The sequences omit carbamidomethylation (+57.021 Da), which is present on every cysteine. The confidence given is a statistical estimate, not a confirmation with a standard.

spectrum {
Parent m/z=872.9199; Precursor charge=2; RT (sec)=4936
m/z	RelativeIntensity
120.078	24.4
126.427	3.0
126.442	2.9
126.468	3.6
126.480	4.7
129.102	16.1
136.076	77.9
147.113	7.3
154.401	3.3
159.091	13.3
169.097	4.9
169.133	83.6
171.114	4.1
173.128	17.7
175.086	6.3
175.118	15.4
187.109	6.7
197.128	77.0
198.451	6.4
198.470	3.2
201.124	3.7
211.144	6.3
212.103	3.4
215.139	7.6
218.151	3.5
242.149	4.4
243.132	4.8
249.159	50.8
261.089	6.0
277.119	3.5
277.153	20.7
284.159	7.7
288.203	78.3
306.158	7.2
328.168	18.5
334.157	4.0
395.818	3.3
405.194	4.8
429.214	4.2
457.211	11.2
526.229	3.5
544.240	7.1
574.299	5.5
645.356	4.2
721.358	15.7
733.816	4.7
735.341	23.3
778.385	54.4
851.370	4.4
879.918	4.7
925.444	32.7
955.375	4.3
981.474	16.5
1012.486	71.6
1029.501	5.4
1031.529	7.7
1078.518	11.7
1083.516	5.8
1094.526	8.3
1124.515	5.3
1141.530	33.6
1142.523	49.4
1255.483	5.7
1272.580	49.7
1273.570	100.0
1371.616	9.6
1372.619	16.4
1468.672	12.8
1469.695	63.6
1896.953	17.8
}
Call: YLPVMESFGFNGDLR [0.99]
Mass error: -2.2 ppm | Bonds covered: 11 of 14 | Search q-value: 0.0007 | Measured neutral mass: 1743.825 Da | Residues whose order the peaks leave open: Y1-L2, N11-D13
Assignments:
m/z 120.078: immonium F
m/z 136.076: immonium Y
m/z 169.133: internal PV-28
m/z 175.118: y1
m/z 197.128: internal PV
m/z 211.144: internal LP
m/z 249.159: a2
m/z 261.089: internal ME
m/z 277.153: b2
m/z 288.203: y2
m/z 328.168: internal PVM
m/z 457.211: internal PVME
m/z 544.240: internal PVMES
m/z 574.299: y5
m/z 721.358: y6
m/z 778.385: y7
m/z 925.444: y8
m/z 1012.486: y9
m/z 1124.515: y10-17
m/z 1141.530: y10
m/z 1272.580: y11
m/z 1371.616: y12
m/z 1468.672: y13

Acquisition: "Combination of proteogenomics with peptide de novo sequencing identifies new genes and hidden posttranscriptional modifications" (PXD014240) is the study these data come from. Origin (species): Sordaria macrospora. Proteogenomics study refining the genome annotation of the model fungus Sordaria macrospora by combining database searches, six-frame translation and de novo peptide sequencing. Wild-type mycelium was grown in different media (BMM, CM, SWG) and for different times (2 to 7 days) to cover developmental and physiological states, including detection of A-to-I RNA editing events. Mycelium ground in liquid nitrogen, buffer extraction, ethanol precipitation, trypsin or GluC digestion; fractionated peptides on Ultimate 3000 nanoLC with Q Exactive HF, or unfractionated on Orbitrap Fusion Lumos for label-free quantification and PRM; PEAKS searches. Sample conditions: strain: R19027 (wild type); genotype: wild type; genome: PRJNA391581; material: mycelium; time: 7 days; medium: BMM liquid medium; method: trypsin digestion, pH 8. The proteins were cleaved with trypsin.